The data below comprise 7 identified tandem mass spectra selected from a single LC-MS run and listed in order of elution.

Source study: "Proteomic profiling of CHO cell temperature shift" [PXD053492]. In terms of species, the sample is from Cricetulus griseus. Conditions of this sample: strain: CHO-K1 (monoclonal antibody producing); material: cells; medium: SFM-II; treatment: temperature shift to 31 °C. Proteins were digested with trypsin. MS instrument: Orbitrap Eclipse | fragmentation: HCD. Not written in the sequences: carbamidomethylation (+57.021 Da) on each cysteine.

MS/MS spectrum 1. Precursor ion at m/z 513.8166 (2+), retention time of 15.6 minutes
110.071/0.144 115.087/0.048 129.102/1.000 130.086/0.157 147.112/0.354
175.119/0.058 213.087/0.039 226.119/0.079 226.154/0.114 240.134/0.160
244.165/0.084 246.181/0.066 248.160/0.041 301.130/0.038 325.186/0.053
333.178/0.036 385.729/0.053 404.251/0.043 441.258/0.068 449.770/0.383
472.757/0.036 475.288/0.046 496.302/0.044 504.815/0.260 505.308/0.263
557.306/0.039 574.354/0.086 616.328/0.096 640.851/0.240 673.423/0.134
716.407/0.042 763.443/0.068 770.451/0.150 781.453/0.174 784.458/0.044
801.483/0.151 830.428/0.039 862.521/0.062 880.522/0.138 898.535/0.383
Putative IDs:
1) KPQVVAGTVK [99%]
Elemental formula: C46H83N13O13 | Monoisotopic mass: 1025.6233 Da
Interpreted peaks:
110.071/0.144(n/a) 115.087/0.048(n/a) 129.102/1.000(y1-H2O) 130.086/0.157(y1-NH3) 147.112/0.354(y1)
175.119/0.058(n/a) 213.087/0.039(n/a) 226.119/0.079(int PQ) 226.154/0.114(b2) 240.134/0.160(n/a)
244.165/0.084(n/a) 246.181/0.066(y2) 248.160/0.041(n/a) 301.130/0.038(n/a) 325.186/0.053(int PQV)
333.178/0.036(n/a) 385.729/0.053(n/a) 404.251/0.043(y4) 441.258/0.068(y9-NH3++) 449.770/0.383(y9++)
472.757/0.036(n/a) 475.288/0.046(y5) 496.302/0.044(n/a) 504.815/0.260(parent-H2O++) 505.308/0.263(parent-NH3++)
557.306/0.039(n/a) 574.354/0.086(y6) 616.328/0.096(n/a) 640.851/0.240(n/a) 673.423/0.134(y7)
716.407/0.042(n/a) 763.443/0.068(b8-H2O) 770.451/0.150(n/a) 781.453/0.174(b8) 784.458/0.044(y8-NH3)
801.483/0.151(y8) 830.428/0.039(n/a) 862.521/0.062(b9-H2O) 880.522/0.138(b9) 898.535/0.383(y9)

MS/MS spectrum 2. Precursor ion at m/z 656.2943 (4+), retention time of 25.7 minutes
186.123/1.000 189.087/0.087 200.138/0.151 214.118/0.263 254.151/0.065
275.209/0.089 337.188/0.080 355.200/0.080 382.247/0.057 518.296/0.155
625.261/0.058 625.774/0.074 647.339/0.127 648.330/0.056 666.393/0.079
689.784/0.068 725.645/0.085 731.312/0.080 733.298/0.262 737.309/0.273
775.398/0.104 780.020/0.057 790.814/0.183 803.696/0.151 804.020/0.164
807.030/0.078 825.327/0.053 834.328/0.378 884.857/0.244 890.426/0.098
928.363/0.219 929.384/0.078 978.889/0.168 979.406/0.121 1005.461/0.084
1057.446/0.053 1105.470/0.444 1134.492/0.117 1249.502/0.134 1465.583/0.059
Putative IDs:
1) NVAKPGVTSTSDSEDEDDQEGGEKK [99%]
Elemental formula: C104H168N30O49 | Monoisotopic mass: 2621.1576 Da
Interpreted peaks:
186.123/1.000(a2) 189.087/0.087(int TS) 200.138/0.151(int AK) 214.118/0.263(b2) 254.151/0.065(int PGV)
275.209/0.089(y2) 337.188/0.080(n/a) 355.200/0.080(int PGVT) 382.247/0.057(int KPGV) 518.296/0.155(y5)
625.261/0.058(y11++) 625.774/0.074(n/a) 647.339/0.127(y6) 648.330/0.056(n/a) 666.393/0.079(b7)
689.784/0.068(y12++) 725.645/0.085(n/a) 731.312/0.080(n/a) 733.298/0.262(y13++) 737.309/0.273(y21+++)
775.398/0.104(y7) 780.020/0.057(y22+++) 790.814/0.183(y14++) 803.696/0.151(y23+++) 804.020/0.164(n/a)
807.030/0.078(n/a) 825.327/0.053(y15-H2O++) 834.328/0.378(y15++) 884.857/0.244(y16++) 890.426/0.098(y8)
928.363/0.219(y17++) 929.384/0.078(n/a) 978.889/0.168(y18++) 979.406/0.121(b19-H2O++) 1005.461/0.084(y9)
1057.446/0.053(n/a) 1105.470/0.444(y21++) 1134.492/0.117(y10) 1249.502/0.134(y11) 1465.583/0.059(y13)

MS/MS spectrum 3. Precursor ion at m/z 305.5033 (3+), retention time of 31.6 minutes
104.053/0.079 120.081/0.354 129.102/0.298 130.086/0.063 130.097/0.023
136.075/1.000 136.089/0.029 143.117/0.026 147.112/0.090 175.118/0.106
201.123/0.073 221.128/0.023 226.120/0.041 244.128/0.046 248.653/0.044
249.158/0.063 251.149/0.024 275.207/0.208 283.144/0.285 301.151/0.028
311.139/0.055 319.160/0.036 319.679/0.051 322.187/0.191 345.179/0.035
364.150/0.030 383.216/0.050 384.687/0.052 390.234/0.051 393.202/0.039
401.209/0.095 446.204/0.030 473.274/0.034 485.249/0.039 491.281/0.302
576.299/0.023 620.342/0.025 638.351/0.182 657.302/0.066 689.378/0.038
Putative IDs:
1) IYFTDKK [99%]
Elemental formula: C44H67N9O12 | Monoisotopic mass: 913.4909 Da
Interpreted peaks:
104.053/0.079(n/a) 120.081/0.354(immonium F) 129.102/0.298(y1-H2O) 130.086/0.063(y1-NH3) 130.097/0.023(n/a)
136.075/1.000(immonium Y) 136.089/0.029(n/a) 143.117/0.026(n/a) 147.112/0.090(y1) 175.118/0.106(n/a)
201.123/0.073(n/a) 221.128/0.023(n/a) 226.120/0.041(n/a) 244.128/0.046(int DK) 248.653/0.044(n/a)
249.158/0.063(a2) 251.149/0.024(n/a) 275.207/0.208(y2) 283.144/0.285(int YF-CO) 301.151/0.028(n/a)
311.139/0.055(int YF) 319.160/0.036(n/a) 319.679/0.051(y5++) 322.187/0.191(n/a) 345.179/0.035(int TDK)
364.150/0.030(int FTD) 383.216/0.050(n/a) 384.687/0.052(n/a) 390.234/0.051(y3) 393.202/0.039(n/a)
401.209/0.095(y6++) 446.204/0.030(n/a) 473.274/0.034(y4-H2O) 485.249/0.039(n/a) 491.281/0.302(y4)
576.299/0.023(n/a) 620.342/0.025(y5-H2O) 638.351/0.182(y5) 657.302/0.066(n/a) 689.378/0.038(n/a)

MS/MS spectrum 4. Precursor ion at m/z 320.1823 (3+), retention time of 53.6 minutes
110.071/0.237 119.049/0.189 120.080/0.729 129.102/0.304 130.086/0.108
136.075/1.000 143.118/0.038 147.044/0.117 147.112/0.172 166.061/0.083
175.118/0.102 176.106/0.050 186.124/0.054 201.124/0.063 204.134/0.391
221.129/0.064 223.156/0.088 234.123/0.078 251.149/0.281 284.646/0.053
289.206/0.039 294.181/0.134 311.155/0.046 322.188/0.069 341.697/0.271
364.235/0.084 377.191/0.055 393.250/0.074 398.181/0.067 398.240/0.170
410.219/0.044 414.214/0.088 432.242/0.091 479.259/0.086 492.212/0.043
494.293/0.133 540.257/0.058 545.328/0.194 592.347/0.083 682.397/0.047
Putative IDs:
1) YLHLLDGK [99%]
Elemental formula: C45H71N11O12 | Monoisotopic mass: 957.5284 Da
Interpreted peaks:
110.071/0.237(immonium H) 119.049/0.189(n/a) 120.080/0.729(n/a) 129.102/0.304(y1-H2O) 130.086/0.108(y1-NH3)
136.075/1.000(immonium Y) 143.118/0.038(n/a) 147.044/0.117(n/a) 147.112/0.172(y1) 166.061/0.083(n/a)
175.118/0.102(n/a) 176.106/0.050(n/a) 186.124/0.054(y2-H2O) 201.124/0.063(n/a) 204.134/0.391(y2)
221.129/0.064(n/a) 223.156/0.088(int LH-CO) 234.123/0.078(n/a) 251.149/0.281(int LH) 284.646/0.053(n/a)
289.206/0.039(n/a) 294.181/0.134(n/a) 311.155/0.046(n/a) 322.188/0.069(n/a) 341.697/0.271(y6++)
364.235/0.084(int LHL) 377.191/0.055(n/a) 393.250/0.074(n/a) 398.181/0.067(n/a) 398.240/0.170(y7++)
410.219/0.044(n/a) 414.214/0.088(b3) 432.242/0.091(y4) 479.259/0.086(int HLLD) 492.212/0.043(n/a)
494.293/0.133(n/a) 540.257/0.058(n/a) 545.328/0.194(y5) 592.347/0.083(n/a) 682.397/0.047(n/a)

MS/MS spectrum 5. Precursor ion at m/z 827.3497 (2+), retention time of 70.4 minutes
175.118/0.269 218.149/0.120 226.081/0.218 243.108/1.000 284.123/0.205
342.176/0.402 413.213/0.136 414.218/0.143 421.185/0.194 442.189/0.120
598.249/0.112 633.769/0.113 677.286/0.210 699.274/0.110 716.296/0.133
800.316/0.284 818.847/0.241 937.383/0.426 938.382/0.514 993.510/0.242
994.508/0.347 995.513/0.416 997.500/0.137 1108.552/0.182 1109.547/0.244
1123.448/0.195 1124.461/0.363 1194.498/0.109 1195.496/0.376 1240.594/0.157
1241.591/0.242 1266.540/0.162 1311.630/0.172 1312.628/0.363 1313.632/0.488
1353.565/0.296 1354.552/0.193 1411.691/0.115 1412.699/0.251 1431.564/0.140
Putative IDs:
1) DSVSAAWHTYDMDR [99%]
Elemental formula: C70H100N20O25S | Monoisotopic mass: 1652.6889 Da
Interpreted peaks:
175.118/0.269(y1) 218.149/0.120(n/a) 226.081/0.218(n/a) 243.108/1.000(n/a) 284.123/0.205(b3-H2O)
342.176/0.402(n/a) 413.213/0.136(n/a) 414.218/0.143(n/a) 421.185/0.194(y3) 442.189/0.120(b5-H2O)
598.249/0.112(n/a) 633.769/0.113(n/a) 677.286/0.210(n/a) 699.274/0.110(y5) 716.296/0.133(n/a)
800.316/0.284(y6) 818.847/0.241(parent-NH3++) 937.383/0.426(y7) 938.382/0.514(n/a) 993.510/0.242(n/a)
994.508/0.347(n/a) 995.513/0.416(n/a) 997.500/0.137(n/a) 1108.552/0.182(n/a) 1109.547/0.244(n/a)
1123.448/0.195(y8) 1124.461/0.363(n/a) 1194.498/0.109(y9) 1195.496/0.376(n/a) 1240.594/0.157(n/a)
1241.591/0.242(n/a) 1266.540/0.162(n/a) 1311.630/0.172(n/a) 1312.628/0.363(n/a) 1313.632/0.488(n/a)
1353.565/0.296(n/a) 1354.552/0.193(n/a) 1411.691/0.115(n/a) 1412.699/0.251(n/a) 1431.564/0.140(n/a)

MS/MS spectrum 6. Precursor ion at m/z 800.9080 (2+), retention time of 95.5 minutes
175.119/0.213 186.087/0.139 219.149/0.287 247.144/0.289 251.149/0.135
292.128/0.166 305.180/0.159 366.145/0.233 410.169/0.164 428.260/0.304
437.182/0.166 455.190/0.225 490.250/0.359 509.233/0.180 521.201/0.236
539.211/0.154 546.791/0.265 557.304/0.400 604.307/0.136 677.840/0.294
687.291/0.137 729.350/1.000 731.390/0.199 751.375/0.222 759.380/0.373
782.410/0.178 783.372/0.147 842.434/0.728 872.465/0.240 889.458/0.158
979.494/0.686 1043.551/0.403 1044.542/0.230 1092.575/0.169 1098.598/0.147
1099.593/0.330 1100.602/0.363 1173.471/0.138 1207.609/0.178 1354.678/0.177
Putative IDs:
1) VFFDLHIGDEPVGR [99%]
Elemental formula: C74H109N19O21 | Monoisotopic mass: 1599.8045 Da
Interpreted peaks:
175.119/0.213(y1) 186.087/0.139(n/a) 219.149/0.287(a2) 247.144/0.289(b2) 251.149/0.135(int LH)
292.128/0.166(n/a) 305.180/0.159(n/a) 366.145/0.233(n/a) 410.169/0.164(int FFD) 428.260/0.304(y4)
437.182/0.166(n/a) 455.190/0.225(n/a) 490.250/0.359(y9++) 509.233/0.180(b4) 521.201/0.236(n/a)
539.211/0.154(n/a) 546.791/0.265(y10++) 557.304/0.400(y5) 604.307/0.136(y11++) 677.840/0.294(y12++)
687.291/0.137(n/a) 729.350/1.000(y7) 731.390/0.199(a6) 751.375/0.222(y13++) 759.380/0.373(b6)
782.410/0.178(n/a) 783.372/0.147(n/a) 842.434/0.728(y8) 872.465/0.240(b7) 889.458/0.158(n/a)
979.494/0.686(y9) 1043.551/0.403(n/a) 1044.542/0.230(n/a) 1092.575/0.169(y10) 1098.598/0.147(n/a)
1099.593/0.330(n/a) 1100.602/0.363(n/a) 1173.471/0.138(n/a) 1207.609/0.178(y11) 1354.678/0.177(y12)

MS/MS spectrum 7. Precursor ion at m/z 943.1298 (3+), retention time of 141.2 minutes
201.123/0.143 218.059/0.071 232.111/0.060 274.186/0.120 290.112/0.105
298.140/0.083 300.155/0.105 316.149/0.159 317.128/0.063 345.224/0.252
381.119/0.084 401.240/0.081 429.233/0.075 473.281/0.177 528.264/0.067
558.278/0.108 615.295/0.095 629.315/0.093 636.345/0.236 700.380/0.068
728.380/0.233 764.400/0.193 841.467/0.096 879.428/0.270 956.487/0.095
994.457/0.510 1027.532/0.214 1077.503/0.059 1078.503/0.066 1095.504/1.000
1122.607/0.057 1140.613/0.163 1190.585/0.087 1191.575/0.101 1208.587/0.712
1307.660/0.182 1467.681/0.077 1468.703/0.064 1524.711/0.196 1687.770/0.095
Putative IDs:
1) VTDIEGLLDALYGCVLTDDQYQAVR [99%]
Elemental formula: C123H195N31O43S | Monoisotopic mass: 2826.3746 Da
Interpreted peaks:
201.123/0.143(b2) 218.059/0.071(int GC) 232.111/0.060(n/a) 274.186/0.120(y2) 290.112/0.105(n/a)
298.140/0.083(b3-H2O) 300.155/0.105(int IEG) 316.149/0.159(b3) 317.128/0.063(int GCV) 345.224/0.252(y3)
381.119/0.084(int YGC) 401.240/0.081(a4) 429.233/0.075(b4) 473.281/0.177(y4) 528.264/0.067(n/a)
558.278/0.108(b5) 615.295/0.095(b6) 629.315/0.093(n/a) 636.345/0.236(y5) 700.380/0.068(n/a)
728.380/0.233(b7) 764.400/0.193(y6) 841.467/0.096(b8) 879.428/0.270(y7) 956.487/0.095(b9)
994.457/0.510(y8) 1027.532/0.214(b10) 1077.503/0.059(y9-H2O) 1078.503/0.066(y9-H2O M+1) 1095.504/1.000(y9)
1122.607/0.057(b11-H2O) 1140.613/0.163(b11) 1190.585/0.087(y10-H2O) 1191.575/0.101(n/a) 1208.587/0.712(y10)
1307.660/0.182(y11) 1467.681/0.077(y12) 1468.703/0.064(n/a) 1524.711/0.196(y13) 1687.770/0.095(y14)